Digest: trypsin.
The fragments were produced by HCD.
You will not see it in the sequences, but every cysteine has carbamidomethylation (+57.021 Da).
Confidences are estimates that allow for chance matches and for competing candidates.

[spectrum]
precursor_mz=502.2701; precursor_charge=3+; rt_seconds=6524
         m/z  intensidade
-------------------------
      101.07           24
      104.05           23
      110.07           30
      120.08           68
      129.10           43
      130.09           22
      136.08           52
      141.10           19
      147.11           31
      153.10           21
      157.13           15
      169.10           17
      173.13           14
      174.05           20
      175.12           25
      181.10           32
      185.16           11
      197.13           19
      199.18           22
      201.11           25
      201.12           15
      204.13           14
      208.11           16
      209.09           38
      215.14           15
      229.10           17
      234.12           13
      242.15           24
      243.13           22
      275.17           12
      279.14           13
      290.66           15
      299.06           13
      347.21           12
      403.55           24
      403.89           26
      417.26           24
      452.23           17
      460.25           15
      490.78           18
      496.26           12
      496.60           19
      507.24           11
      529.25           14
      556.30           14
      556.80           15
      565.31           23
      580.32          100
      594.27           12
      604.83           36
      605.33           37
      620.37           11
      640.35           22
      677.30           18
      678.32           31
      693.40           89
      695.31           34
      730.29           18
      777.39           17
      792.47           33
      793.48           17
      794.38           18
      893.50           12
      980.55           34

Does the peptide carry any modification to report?
No modification to report.

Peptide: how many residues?
13 residues in total.

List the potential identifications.
QPAPMSTVLYNRK - near certain, 99%

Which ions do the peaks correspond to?
147.11 is y(1) +K | 417.26 is y(3) +NR | 580.32 is y(4) +Y | 290.66 is y(4)^2+ | 693.40 is y(5) +L | 347.21 is y(5)^2+ | 792.47 is y(6) +V | 980.55 is y(8) +ST | 490.78 is y(8)^2+ | 556.30 is y(9)^2+ +M | 604.83 is y(10)^2+ +P | 403.55 is y(10)^3+ | 640.35 is y(11)^2+ +A | 129.10 is y(1)-18 | 130.09 is y(1)-17 | 208.11 is b(2)-18 | 209.09 is b(2)-17 | 507.24 is b(5)-18 | 594.27 is b(6)-18 | 695.31 is b(7)-18 | 794.38 is b(8)-18 | 101.07 is a(1) | 496.26 is parent-18^3+ | 496.60 is parent-17^3+ | 141.10 is internal PA-28 | 169.10 is internal PA | 173.13 is internal TV-28 | 201.11 is internal PM-28 | 201.12 is internal TV | 229.10 is internal PM | 104.05 is Imm-M | 136.08 is Imm-Y | 403.89 is y(10)^3+ isotope | 556.80 is y(9)^2+ isotope | 605.33 is y(10)^2+ isotope